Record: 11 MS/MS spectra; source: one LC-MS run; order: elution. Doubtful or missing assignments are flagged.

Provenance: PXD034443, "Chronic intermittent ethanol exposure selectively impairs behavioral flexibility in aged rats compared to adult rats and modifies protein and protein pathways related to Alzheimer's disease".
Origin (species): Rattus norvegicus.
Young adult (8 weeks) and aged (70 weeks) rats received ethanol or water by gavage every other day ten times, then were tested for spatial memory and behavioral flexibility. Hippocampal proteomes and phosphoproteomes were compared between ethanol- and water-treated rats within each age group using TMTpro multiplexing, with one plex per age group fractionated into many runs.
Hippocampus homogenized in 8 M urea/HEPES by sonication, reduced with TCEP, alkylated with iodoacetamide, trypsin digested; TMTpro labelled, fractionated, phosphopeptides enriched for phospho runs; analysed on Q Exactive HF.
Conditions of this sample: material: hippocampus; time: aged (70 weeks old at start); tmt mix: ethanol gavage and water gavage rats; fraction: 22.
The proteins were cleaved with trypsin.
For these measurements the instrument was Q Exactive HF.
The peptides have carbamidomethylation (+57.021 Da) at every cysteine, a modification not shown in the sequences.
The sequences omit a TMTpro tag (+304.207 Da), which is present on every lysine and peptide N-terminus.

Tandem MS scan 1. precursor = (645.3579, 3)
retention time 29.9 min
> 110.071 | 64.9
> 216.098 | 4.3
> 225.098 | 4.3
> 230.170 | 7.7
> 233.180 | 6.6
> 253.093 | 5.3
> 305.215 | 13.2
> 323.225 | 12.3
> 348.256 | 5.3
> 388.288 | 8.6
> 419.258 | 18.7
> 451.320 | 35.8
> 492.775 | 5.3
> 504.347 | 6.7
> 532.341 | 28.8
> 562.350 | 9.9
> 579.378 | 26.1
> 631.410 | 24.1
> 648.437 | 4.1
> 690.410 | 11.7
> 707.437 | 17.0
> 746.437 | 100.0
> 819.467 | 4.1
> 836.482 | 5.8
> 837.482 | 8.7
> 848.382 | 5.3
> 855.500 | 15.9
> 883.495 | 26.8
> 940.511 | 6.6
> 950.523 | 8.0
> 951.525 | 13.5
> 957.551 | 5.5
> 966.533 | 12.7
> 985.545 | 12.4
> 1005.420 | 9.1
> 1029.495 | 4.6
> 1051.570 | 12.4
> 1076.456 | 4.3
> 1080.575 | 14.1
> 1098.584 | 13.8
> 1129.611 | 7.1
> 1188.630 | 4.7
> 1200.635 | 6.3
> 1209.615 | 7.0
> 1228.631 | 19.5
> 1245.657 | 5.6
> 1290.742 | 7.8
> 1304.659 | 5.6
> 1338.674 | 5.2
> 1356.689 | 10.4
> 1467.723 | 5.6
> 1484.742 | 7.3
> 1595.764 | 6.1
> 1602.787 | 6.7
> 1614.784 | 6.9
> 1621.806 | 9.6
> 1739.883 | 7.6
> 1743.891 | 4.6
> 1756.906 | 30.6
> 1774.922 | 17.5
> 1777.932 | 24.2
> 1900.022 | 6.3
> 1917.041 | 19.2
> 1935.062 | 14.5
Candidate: NIVDHTNEQQK, 99%
Peak labels:
110.071	imm. H
216.098	internal TN
225.098	internal DH-CO
253.093	internal DH
305.215	intact tag
419.258	b1
451.320	y1
492.775	b6^2
504.347	a2
532.341	b2
562.350	y2-NH3
579.378	y2
631.410	b3
690.410	y3-NH3
707.437	y3
746.437	b4
836.482	y4
855.500	a5
883.495	b5
950.523	y5
966.533	b6-H2O
1051.570	y6
1080.575	b7-H2O
1098.584	b7
1188.630	y7
1209.615	b8-H2O

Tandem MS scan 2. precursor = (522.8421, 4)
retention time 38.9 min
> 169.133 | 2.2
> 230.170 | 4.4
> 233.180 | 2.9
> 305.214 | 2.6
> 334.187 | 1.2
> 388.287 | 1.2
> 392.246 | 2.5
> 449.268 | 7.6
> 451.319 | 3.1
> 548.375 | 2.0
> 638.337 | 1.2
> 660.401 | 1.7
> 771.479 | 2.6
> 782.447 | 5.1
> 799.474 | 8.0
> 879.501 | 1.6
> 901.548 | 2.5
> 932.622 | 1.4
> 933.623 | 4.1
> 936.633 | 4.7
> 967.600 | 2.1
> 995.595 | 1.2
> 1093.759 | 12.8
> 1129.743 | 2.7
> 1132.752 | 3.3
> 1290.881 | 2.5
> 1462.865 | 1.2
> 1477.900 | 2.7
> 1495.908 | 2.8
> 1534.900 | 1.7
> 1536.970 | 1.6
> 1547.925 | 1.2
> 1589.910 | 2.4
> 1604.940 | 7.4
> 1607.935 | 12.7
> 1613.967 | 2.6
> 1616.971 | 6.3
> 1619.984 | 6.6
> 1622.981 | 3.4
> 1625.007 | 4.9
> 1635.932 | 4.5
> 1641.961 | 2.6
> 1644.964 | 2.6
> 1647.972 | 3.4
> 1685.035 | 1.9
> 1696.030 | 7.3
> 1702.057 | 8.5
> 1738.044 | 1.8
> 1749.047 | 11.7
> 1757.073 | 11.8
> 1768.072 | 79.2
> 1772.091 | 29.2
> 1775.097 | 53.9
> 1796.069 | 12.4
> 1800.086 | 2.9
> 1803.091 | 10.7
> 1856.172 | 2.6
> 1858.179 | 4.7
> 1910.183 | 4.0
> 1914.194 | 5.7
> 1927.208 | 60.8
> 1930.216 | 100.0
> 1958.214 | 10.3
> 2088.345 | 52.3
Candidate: SGPPRPVPLKK, 90%
Peak labels:
305.214	intact tag
392.246	b1
449.268	b2
451.319	y1
771.479	a5
782.447	b5-NH3
799.474	b5
879.501	b6-NH3
967.600	a7
995.595	b7
1093.759	y4
2088.345	precursor

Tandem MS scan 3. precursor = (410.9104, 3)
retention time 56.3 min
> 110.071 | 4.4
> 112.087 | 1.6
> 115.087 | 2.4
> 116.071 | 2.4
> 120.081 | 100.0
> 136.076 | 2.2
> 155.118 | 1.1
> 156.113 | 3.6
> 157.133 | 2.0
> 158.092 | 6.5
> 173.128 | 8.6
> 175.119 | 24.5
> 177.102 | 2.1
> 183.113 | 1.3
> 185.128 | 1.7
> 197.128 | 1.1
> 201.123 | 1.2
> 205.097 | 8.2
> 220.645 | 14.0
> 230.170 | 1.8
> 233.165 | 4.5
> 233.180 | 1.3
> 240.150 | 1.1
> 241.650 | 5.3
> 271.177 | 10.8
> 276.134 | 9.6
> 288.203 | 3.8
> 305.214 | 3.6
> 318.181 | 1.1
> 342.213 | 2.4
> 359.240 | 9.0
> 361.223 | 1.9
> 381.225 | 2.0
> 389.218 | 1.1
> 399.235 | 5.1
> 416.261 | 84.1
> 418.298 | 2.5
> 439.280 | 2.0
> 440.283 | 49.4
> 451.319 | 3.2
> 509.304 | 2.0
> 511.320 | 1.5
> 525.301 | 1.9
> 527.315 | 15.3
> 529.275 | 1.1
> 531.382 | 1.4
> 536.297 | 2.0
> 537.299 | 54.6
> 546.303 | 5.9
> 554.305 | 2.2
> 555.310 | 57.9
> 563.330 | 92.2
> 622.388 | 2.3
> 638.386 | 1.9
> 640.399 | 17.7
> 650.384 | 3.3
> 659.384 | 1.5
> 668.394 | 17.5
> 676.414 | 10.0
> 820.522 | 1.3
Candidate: YSLFGALR, 99%
Peak labels:
112.087	imm. R-NH3
120.081	imm. F
136.076	imm. Y
157.133	internal AL-CO
158.092	y1-NH3
173.128	internal SL-CO
175.119	y1
177.102	internal FG-CO
183.113	internal SL-H2O
185.128	internal AL
201.123	internal SL
205.097	internal FG
271.177	y2-NH3
276.134	internal FGA
288.203	y2
305.214	intact tag
318.181	internal LFG
342.213	y3-NH3
359.240	y3
389.218	internal LFGA
399.235	y4-NH3
416.261	y4
440.283	a1
527.315	a2
537.299	b2-H2O
546.303	y5-NH3
555.310	b2
563.330	y5
640.399	a3
650.384	b3-H2O
659.384	y6-NH3
668.394	b3
676.414	y6

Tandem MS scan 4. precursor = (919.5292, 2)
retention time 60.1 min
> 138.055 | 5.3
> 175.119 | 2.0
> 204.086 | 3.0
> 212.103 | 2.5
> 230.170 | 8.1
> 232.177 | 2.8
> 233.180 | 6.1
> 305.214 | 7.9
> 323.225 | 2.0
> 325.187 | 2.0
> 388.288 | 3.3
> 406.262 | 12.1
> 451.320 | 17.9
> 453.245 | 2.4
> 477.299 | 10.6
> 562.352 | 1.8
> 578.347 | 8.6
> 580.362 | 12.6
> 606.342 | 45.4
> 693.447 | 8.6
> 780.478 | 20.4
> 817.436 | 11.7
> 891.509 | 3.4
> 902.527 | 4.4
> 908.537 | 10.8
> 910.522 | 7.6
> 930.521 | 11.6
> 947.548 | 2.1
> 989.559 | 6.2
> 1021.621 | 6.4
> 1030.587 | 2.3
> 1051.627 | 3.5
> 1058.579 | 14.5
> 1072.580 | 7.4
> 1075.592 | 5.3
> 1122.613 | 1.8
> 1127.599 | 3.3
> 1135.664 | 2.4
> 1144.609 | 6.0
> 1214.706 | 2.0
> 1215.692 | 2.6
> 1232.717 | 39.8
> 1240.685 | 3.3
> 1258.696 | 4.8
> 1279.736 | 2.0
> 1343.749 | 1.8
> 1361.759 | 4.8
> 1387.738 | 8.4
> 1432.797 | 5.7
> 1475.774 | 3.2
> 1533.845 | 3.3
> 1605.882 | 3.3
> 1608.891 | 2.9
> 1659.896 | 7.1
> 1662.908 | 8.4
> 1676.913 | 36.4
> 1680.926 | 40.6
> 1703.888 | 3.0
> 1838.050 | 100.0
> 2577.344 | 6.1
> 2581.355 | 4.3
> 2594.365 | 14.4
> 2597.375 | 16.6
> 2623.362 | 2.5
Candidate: TAEPNLQSLEK, 99%
Peak labels:
212.103	internal PN
305.214	intact tag
325.187	internal PNL
406.262	b1
451.320	y1
453.245	internal PNLQ
477.299	b2
562.352	y2-H2O
578.347	a3
580.362	y2
606.342	b3
693.447	y3
780.478	y4
817.436	b5
891.509	y5-NH3
902.527	a6
908.537	y5
910.522	precursor-H2O^2
930.521	b6
1021.621	y6
1030.587	a7
1058.579	b7
1127.599	b8-H2O
1135.664	y7
1214.706	y8-H2O
1215.692	y8-NH3
1232.717	y8
1240.685	b9-H2O
1258.696	b9
1343.749	y9-H2O
1361.759	y9
1387.738	b10
1432.797	y10
1838.050	precursor

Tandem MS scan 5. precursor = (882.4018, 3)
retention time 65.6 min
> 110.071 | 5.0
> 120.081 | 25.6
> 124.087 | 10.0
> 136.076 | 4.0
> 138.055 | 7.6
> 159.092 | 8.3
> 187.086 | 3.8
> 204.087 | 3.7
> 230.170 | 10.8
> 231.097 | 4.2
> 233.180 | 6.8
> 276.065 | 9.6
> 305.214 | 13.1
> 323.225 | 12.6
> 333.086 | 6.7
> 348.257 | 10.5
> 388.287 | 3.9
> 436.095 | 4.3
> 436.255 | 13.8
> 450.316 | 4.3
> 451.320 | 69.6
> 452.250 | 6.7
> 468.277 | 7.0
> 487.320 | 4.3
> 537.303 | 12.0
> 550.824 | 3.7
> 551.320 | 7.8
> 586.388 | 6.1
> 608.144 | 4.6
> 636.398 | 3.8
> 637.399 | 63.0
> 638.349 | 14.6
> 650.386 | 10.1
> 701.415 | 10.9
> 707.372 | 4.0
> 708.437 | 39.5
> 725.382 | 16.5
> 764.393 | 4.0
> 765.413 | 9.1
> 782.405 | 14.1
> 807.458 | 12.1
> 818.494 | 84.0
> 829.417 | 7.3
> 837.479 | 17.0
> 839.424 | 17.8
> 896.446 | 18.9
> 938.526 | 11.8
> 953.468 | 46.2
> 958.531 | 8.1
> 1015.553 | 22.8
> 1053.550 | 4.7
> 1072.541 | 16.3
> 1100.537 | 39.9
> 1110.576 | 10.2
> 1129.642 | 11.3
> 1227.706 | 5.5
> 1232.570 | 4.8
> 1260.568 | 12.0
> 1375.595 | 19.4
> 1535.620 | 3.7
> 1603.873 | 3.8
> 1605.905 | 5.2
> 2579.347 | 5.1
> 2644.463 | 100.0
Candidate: MTTSGGGGFCDCGDTEAWK, 99%
Peak labels:
120.081	imm. F
159.092	imm. W
231.097	internal TE
276.065	internal CD
305.214	intact tag
333.086	internal DCG
436.095	internal CDC
436.255	b1
451.320	y1
537.303	b2
637.399	y2
638.349	b3
707.372	b4-H2O
708.437	y3
725.382	b4
764.393	b5-H2O
782.405	b5
837.479	y4
839.424	b6
896.446	b7
938.526	y5
953.468	b8
1053.550	y6
1072.541	a9
1100.537	b9
1110.576	y7
1232.570	a10
1260.568	b10
1375.595	b11
1535.620	b12

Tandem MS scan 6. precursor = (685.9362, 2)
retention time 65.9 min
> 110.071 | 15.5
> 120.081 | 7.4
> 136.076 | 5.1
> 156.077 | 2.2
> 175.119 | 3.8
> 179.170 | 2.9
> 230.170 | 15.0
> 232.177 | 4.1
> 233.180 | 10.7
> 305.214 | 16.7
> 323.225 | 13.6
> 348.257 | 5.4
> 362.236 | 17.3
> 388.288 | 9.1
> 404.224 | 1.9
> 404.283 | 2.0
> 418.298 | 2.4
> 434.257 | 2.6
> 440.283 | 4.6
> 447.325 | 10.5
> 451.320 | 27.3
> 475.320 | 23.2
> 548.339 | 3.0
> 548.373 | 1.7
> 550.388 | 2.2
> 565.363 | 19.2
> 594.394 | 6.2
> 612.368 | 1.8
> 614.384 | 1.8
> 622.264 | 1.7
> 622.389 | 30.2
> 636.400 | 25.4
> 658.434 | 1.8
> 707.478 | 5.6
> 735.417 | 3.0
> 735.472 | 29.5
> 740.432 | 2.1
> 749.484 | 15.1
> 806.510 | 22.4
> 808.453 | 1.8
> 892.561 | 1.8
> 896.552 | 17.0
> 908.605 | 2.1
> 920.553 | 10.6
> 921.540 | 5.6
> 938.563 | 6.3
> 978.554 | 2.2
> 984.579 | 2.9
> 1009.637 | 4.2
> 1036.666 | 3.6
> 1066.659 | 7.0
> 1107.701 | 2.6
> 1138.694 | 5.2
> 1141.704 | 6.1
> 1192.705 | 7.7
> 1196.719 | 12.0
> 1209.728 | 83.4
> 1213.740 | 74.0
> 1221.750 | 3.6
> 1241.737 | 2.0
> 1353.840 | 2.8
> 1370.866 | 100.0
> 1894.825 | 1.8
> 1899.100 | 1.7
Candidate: GIFLANK, 99%
Peak labels:
120.081	imm. F
305.214	intact tag
362.236	b1
447.325	a2
451.320	y1
475.320	b2
548.339	y2-NH3
565.363	y2
594.394	a3
622.389	b3
636.400	y3
707.478	a4
735.472	b4
749.484	y4
806.510	b5
892.561	a6
896.552	y5
920.553	b6
1009.637	y6
1370.866	precursor

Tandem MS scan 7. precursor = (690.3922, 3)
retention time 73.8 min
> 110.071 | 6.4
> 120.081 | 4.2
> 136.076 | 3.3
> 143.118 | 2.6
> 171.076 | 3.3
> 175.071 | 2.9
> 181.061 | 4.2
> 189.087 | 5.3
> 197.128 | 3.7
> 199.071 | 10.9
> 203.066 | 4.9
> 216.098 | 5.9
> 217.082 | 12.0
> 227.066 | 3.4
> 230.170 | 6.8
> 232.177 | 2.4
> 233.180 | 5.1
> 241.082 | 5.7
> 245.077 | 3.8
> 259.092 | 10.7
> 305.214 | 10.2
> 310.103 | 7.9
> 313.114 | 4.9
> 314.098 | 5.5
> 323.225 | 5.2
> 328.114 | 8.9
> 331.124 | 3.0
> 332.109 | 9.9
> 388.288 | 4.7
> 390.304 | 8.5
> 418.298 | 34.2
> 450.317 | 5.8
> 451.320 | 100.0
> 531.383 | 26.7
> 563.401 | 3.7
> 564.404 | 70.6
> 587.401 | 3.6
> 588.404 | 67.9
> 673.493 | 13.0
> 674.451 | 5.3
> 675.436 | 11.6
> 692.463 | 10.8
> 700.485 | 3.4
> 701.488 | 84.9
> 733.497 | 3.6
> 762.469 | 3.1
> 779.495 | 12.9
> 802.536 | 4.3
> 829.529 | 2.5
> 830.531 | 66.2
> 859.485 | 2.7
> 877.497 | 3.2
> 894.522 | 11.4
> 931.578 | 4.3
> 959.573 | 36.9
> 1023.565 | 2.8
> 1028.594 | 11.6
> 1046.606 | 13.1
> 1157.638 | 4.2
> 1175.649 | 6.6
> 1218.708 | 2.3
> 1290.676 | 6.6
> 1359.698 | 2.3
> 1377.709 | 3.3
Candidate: IIGIEESEDSQLK, 50% / ILGIEESEDSQLK, 50%
These differ only by I and L, which have the same mass.
Peak labels, taking the likeliest candidate:
175.071	internal DS-CO
189.087	internal ES-CO
199.071	internal ES-H2O
203.066	internal DS
216.098	internal SQ
217.082	internal ES
227.066	internal ED-H2O
241.082	internal EE-H2O
245.077	internal ED
259.092	internal EE
305.214	intact tag
313.114	internal DSQ-H2O
314.098	internal SED-H2O
331.124	internal DSQ
332.109	internal SED
390.304	a1
418.298	b1
451.320	y1
531.383	b2
564.404	y2
588.404	b3
673.493	a4
674.451	y3-H2O
675.436	y3-NH3
692.463	y3
701.488	b4
762.469	y4-NH3
779.495	y4
802.536	a5
830.531	b5
877.497	y5-NH3
894.522	y5
931.578	a6
959.573	b6
1023.565	y6
1028.594	b7-H2O
1046.606	b7
1157.638	b8-H2O
1175.649	b8
1290.676	b9
1359.698	b10-H2O
1377.709	b10

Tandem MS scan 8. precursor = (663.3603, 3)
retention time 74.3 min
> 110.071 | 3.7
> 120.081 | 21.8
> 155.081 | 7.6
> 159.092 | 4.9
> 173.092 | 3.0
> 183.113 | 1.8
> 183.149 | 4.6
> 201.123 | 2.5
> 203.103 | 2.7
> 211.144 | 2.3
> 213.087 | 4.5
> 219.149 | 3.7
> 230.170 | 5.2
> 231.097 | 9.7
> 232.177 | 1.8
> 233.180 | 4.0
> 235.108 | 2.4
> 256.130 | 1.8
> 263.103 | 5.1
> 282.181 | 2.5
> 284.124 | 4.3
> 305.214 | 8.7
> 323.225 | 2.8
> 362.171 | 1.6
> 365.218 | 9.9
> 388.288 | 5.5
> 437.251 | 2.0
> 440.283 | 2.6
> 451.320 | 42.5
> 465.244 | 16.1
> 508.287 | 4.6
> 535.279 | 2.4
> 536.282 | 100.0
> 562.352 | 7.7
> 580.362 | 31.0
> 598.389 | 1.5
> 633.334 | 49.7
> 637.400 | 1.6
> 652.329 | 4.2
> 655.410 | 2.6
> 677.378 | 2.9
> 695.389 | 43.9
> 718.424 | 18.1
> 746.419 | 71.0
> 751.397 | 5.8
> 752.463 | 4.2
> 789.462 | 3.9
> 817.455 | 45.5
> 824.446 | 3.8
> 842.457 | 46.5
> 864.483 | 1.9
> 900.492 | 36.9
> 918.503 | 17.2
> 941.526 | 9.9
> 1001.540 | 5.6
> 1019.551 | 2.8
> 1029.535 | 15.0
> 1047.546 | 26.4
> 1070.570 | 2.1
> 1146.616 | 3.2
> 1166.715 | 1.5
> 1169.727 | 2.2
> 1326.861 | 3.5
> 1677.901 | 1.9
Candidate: CAPLATEVFDEK, 99%
Peak labels:
120.081	imm. F
155.081	internal AT-H2O
173.092	internal AT
183.149	internal PL-CO
203.103	internal TE-CO
211.144	internal PL
213.087	internal TE-H2O
231.097	internal TE
235.108	internal FD-CO
263.103	internal FD
282.181	internal APL
305.214	intact tag
362.171	internal VFD
437.251	a1
451.320	y1
465.244	b1
508.287	a2
536.282	b2
562.352	y2-H2O
580.362	y2
633.334	b3
677.378	y3-H2O
695.389	y3
718.424	a4
746.419	b4
789.462	a5
817.455	b5
824.446	y4-H2O
842.457	y4
900.492	b6-H2O
918.503	b6
941.526	y5
1019.551	a7
1029.535	b7-H2O
1047.546	b7
1070.570	y6
1146.616	b8

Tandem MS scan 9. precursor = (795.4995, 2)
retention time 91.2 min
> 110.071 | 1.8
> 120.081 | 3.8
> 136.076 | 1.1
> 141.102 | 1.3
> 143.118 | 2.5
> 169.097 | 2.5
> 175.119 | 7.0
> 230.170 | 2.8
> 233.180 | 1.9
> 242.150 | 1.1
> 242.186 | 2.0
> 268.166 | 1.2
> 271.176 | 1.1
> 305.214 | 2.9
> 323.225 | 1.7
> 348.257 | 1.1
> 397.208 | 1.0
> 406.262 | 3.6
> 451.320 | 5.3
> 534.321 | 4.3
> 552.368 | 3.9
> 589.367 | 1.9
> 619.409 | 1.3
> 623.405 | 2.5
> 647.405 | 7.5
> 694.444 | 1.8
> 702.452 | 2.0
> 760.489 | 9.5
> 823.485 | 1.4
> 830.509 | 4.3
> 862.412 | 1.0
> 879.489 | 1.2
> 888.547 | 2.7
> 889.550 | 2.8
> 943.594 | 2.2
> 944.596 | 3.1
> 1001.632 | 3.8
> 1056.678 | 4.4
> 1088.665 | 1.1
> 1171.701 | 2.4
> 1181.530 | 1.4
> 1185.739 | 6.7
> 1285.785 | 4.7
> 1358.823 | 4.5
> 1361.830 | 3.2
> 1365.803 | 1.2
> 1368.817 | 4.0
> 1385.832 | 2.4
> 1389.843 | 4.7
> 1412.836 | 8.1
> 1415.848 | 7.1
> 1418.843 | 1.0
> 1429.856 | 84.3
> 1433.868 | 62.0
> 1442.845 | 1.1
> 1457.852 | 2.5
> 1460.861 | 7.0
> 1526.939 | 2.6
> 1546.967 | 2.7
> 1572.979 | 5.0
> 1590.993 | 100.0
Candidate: TQLIQLSTLLR, 90%
Peak labels:
175.119	y1
271.176	y2-NH3
305.214	intact tag
406.262	b1
534.321	b2
589.367	y5
619.409	a3
647.405	b3
702.452	y6
760.489	b4
830.509	y7
888.547	b5
889.550	b5 iso1
943.594	y8
1001.632	b6
1056.678	y9
1088.665	b7
1171.701	b8-H2O

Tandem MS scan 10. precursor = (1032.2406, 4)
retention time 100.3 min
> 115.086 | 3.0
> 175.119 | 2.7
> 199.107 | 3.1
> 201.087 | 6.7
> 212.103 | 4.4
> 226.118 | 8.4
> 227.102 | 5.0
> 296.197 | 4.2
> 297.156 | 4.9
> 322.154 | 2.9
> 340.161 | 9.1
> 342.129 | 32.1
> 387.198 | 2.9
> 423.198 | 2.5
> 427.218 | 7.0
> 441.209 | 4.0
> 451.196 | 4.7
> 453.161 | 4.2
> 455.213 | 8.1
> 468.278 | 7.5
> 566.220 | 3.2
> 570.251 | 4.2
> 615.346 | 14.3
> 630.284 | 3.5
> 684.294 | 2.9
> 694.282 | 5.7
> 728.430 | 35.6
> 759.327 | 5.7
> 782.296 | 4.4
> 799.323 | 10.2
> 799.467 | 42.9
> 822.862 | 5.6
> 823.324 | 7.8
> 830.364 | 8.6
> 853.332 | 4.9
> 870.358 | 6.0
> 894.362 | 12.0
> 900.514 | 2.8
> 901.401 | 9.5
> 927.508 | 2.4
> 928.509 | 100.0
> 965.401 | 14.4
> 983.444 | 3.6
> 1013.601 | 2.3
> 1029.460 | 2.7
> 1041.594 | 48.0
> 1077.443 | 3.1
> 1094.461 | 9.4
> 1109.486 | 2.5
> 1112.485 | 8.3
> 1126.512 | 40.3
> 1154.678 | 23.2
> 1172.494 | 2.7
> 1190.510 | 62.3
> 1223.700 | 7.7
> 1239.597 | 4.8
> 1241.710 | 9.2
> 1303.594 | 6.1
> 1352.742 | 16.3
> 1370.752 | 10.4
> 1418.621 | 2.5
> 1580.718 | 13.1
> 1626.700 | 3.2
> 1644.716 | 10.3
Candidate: YFLAELLSEPNQTENDALEPEDLPQAAEQDEM(+15.99)R, 99%
Peak labels:
175.119	y1
199.107	internal EP-CO
201.087	internal AE
212.103	internal PN
226.118	internal PQ
227.102	internal EP
297.156	internal PQA
322.154	y2
340.161	internal PNQ
342.129	internal PED
387.198	y3-CH4SO
427.218	internal LSEP
441.209	internal PNQT
451.196	y3
455.213	internal PEDL
468.278	b1
566.220	y4
570.251	internal PNQTE
615.346	b2
630.284	y5-CH4SO
684.294	internal PNQTEN
694.282	y5
728.430	b3
759.327	y6-CH4SO
799.467	b4
822.862	y14^2
823.324	y6
830.364	y7-CH4SO
894.362	y7
900.514	a5
901.401	y8-CH4SO
928.509	b5
965.401	y8
1013.601	a6
1029.460	y9-CH4SO
1041.594	b6
1126.512	y10-CH4SO
1154.678	b7
1172.494	y10-H2O
1190.510	y10
1223.700	b8-H2O
1239.597	y11-CH4SO
1241.710	b8
1303.594	y11
1352.742	b9-H2O
1370.752	b9
1418.621	y12
1580.718	y14-CH4SO
1626.700	y14-H2O
1644.716	y14

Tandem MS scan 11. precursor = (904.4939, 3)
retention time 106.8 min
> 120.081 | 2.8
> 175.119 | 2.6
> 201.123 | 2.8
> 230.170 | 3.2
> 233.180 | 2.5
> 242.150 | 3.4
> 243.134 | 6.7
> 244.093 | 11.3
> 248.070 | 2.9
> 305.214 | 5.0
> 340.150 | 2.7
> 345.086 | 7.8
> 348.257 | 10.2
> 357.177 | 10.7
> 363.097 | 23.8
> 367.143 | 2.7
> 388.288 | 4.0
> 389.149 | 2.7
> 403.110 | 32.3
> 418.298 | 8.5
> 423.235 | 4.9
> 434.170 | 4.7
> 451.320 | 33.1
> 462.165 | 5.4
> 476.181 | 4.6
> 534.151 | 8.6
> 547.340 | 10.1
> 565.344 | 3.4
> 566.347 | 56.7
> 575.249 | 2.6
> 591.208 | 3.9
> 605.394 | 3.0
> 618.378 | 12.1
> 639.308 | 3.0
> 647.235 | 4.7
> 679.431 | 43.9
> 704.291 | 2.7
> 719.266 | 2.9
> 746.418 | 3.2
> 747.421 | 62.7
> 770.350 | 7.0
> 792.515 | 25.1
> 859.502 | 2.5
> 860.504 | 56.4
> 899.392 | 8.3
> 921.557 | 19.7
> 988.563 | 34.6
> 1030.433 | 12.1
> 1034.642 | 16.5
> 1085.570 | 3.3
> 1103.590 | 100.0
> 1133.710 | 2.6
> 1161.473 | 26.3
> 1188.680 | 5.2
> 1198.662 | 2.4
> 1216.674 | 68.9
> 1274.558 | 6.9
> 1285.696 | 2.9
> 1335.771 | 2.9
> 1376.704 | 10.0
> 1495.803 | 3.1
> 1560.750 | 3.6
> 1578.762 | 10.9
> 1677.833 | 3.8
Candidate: IEAELQDICSDVLELLDK, 99%
Peak labels:
242.150	internal LQ
243.134	internal EL
244.093	internal QD
248.070	internal CS
305.214	intact tag
345.086	internal CSD-H2O
357.177	internal LQD
363.097	internal CSD
389.149	internal DIC
418.298	b1
451.320	y1
462.165	internal CSDV
476.181	internal DICS
547.340	b2
566.347	y2
618.378	b3
679.431	y3
747.421	b4
792.515	y4
860.504	b5
921.557	y5
988.563	b6
1034.642	y6
1085.570	b7-H2O
1103.590	b7
1133.710	y7
1188.680	a8
1198.662	b8-H2O
1216.674	b8
1335.771	y9
1376.704	b9
1495.803	y10
1560.750	b11-H2O
1578.762	b11
1677.833	b12